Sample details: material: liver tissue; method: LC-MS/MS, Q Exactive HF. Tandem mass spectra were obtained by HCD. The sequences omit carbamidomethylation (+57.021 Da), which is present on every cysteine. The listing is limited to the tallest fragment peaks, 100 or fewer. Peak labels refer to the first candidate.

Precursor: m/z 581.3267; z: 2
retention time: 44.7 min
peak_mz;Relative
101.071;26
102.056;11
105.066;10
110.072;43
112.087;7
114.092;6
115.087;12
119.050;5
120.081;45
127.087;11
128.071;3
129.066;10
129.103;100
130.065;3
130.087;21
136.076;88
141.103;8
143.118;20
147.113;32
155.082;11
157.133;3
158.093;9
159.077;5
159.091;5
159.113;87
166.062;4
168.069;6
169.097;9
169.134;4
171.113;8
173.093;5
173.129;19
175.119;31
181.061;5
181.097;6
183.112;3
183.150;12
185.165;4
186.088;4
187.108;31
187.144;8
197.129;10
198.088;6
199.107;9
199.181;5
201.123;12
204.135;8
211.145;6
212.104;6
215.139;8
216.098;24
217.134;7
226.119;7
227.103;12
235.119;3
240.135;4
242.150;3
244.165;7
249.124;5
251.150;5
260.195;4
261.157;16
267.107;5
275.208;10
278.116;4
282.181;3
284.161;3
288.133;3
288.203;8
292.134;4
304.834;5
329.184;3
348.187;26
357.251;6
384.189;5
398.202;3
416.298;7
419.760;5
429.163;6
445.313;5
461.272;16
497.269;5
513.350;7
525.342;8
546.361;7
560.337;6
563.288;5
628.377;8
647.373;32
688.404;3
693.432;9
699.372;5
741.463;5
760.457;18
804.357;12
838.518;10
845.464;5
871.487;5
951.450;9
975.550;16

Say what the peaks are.
147.113 → y(1) +K
204.135 → y(2) +G
261.157 → y(3) +G
348.187 → y(4) +S
461.272 → y(5) +L
560.337 → y(6) +V
647.373 → y(7) +S
760.457 → y(8) +I
975.550 → y(10) +SQ
187.108 → b(2) +SV
129.103 → y(1)-H2O
130.087 → y(1)-NH3
871.487 → y(9)-NH3
169.097 → b(2)-H2O
384.189 → b(4)-H2O
497.269 → b(5)-H2O
159.113 → a(2)
329.184 → int SQI
101.071 → imm(Q)

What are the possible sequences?
SVSQISVLSGGK
Certainty: confident